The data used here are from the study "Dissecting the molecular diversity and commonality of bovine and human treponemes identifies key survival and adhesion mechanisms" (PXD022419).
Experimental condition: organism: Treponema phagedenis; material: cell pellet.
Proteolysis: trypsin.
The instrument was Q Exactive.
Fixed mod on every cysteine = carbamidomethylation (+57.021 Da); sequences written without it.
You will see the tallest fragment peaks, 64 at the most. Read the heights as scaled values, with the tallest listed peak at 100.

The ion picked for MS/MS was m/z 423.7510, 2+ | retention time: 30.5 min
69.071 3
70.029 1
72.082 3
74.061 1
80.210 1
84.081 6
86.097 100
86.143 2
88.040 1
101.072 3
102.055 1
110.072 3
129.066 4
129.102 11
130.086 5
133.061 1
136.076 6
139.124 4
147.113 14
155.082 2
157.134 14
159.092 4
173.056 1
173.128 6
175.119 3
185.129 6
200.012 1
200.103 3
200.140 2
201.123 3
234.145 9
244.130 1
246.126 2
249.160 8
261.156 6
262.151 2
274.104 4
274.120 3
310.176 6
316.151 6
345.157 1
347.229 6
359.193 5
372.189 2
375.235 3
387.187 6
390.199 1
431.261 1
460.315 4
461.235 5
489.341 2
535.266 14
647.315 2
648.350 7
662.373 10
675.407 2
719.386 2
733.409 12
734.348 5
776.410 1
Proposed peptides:
* IASDIISK (confidence 99%)
Molecular formula: C37H67N9O13; Monoisotopic mass: 845.4858 Da; Error: +1.9 ppm; Bond coverage: 6 of 7; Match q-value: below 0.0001; Observed mass: 845.487 Da; Residues whose order the peaks leave open: S3-D4
Identified fragments:
69.071 3 ?
70.029 1 ?
72.082 3 ?
74.061 1 ?
80.210 1 ?
84.081 6 immonium K-NH3
86.097 100 immonium L/I
86.143 2 ?
88.040 1 immonium D
101.072 3 ?
102.055 1 ?
110.072 3 ?
129.066 4 ?
129.102 11 y1-H2O
130.086 5 y1-NH3
133.061 1 ?
136.076 6 ?
139.124 4 ?
147.113 14 y1
155.082 2 ?
157.134 14 a2
159.092 4 ?
173.056 1 ?
173.128 6 int(IS-CO)
175.119 3 ?
185.129 6 b2
200.012 1 ?
200.103 3 ?
200.140 2 ?
201.123 3 int(IS)
234.145 9 y2
244.130 1 ?
246.126 2 ?
249.160 8 ?
261.156 6 ?
262.151 2 ?
274.104 4 int(ASD)
274.120 3 ?
310.176 6 ?
316.151 6 int(SDI)
345.157 1 ?
347.229 6 y3
359.193 5 a4
372.189 2 ?
375.235 3 ?
387.187 6 b4
390.199 1 ?
431.261 1 ?
460.315 4 y4
461.235 5 ?
489.341 2 ?
535.266 14 ?
647.315 2 ?
648.350 7 ?
662.373 10 y6
675.407 2 ?
719.386 2 ?
733.409 12 y7
734.348 5 ?
776.410 1 ?